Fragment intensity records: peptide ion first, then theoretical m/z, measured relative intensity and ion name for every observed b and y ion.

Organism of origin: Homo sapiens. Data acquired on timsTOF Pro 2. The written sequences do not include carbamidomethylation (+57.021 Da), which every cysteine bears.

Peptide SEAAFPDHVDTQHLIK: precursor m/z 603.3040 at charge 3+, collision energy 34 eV
288.12: 1000 [b3]; 373.28: 589 [y3];
545.80: 575 [y9^2]; 603.32: 301 [y10^2];
638.40: 377 [y5]; 651.84: 651 [y11^2];
725.38: 390 [y12^2]; 739.45: 281 [y6];
796.41: 616 [y14^2]

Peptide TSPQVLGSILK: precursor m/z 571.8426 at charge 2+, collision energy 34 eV
260.20: 482 [y2]; 414.20: 313 [b4];
460.31: 301 [y4]; 517.33: 325 [y5];
630.42: 1000 [y6]; 729.49: 295 [y7];
857.55: 343 [y8]; 954.60: 476 [y9]

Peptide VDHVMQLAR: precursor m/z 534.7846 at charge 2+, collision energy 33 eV
451.23: 1000 [b4]; 618.34: 892 [y5];
717.41: 338 [y6]; 854.47: 784 [y7];
969.49: 541 [y8]

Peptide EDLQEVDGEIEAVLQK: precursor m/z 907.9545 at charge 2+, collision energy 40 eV
245.08: 397 [b2]; 358.16: 305 [b3];
388.26: 519 [y3]; 486.22: 412 [b4];
487.32: 489 [y4]; 558.36: 420 [y5];
615.26: 1000 [b5]; 687.40: 656 [y6];
714.33: 832 [b6]; 800.49: 359 [y7];
829.36: 229 [b7]; 886.38: 527 [b8];
929.53: 443 [y8]; 986.55: 527 [y9];
1015.42: 450 [b9]; 1101.58: 672 [y10];
1128.51: 427 [b10]; 1200.65: 412 [y11];
1328.59: 229 [b12]; 1329.69: 580 [y12];
1427.65: 435 [b13]; 1457.75: 191 [y13]

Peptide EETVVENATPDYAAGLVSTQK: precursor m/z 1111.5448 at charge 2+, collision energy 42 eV
463.25: 725 [y4]; 558.28: 694 [b5];
562.32: 235 [y5]; 687.32: 1000 [b6];
732.43: 418 [y7]; 872.40: 704 [b8];
973.45: 653 [b9]; 1037.56: 316 [y10];
1152.59: 418 [y11]; 1249.64: 653 [y12];
1350.69: 214 [y13]; 1421.73: 612 [y14];
1535.77: 449 [y15]; 1664.81: 204 [y16]

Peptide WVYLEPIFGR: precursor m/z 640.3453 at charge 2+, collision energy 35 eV
286.15: 668 [b2]; 562.30: 261 [b4];
589.35: 1000 [y5]; 691.34: 141 [b5];
718.39: 255 [y6]; 831.47: 120 [y7];
994.54: 239 [y8]; 1093.60: 402 [y9]

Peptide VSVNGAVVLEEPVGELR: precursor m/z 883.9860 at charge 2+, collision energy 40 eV
286.18: 422 [b3]; 288.20: 368 [y2];
400.22: 186 [b4]; 417.25: 392 [y3];
457.24: 412 [b5]; 474.27: 676 [y4];
528.28: 632 [b6]; 573.34: 270 [y5];
627.35: 716 [b7]; 670.39: 676 [y6];
726.41: 407 [b8]; 799.43: 995 [y7];
839.50: 343 [b9]; 928.47: 397 [y8];
968.54: 113 [b10]; 1041.56: 873 [y9];
1097.58: 265 [b11]; 1140.63: 1000 [y10];
1239.69: 603 [y11]; 1293.70: 225 [b13];
1310.73: 431 [y12]; 1367.75: 49 [y13];
1481.80: 113 [y14]

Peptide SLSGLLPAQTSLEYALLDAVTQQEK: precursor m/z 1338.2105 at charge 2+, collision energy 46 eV
458.26: 1000 [b5]; 532.27: 772 [y4];
571.34: 515 [b6]; 633.32: 515 [y5];
739.43: 297 [b8]; 803.43: 693 [y7];
867.49: 564 [b9]; 918.45: 544 [y8];
968.54: 614 [b10]; 1031.54: 238 [y9];
1144.62: 505 [y10]

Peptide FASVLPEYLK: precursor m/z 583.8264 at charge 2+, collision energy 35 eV
260.20: 439 [y2]; 552.30: 305 [y4];
649.36: 915 [y5]; 762.44: 1000 [y6];
861.51: 232 [y7]; 948.54: 963 [y8];
1019.58: 768 [y9]

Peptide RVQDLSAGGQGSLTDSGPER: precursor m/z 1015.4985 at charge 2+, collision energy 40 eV
499.26: 812 [b4]; 545.27: 1000 [y5];
1203.56: 434 [y12]; 1485.73: 1000 [b15];
1531.73: 679 [y16]

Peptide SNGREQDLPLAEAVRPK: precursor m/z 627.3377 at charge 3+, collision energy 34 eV
415.20: 232 [b4]; 450.71: 106 [b8^2];
490.80: 318 [y9^2]; 499.34: 101 [y4];
555.78: 444 [b10^2]; 570.37: 278 [y5];
655.82: 278 [b12^2]; 672.31: 247 [b6];
699.41: 692 [y6]; 770.45: 424 [y7];
787.33: 1000 [b7]; 839.97: 354 [y15^2];
883.54: 470 [y8]; 900.42: 278 [b8];
980.59: 414 [y9]; 1110.55: 45 [b10];
1181.59: 232 [b11]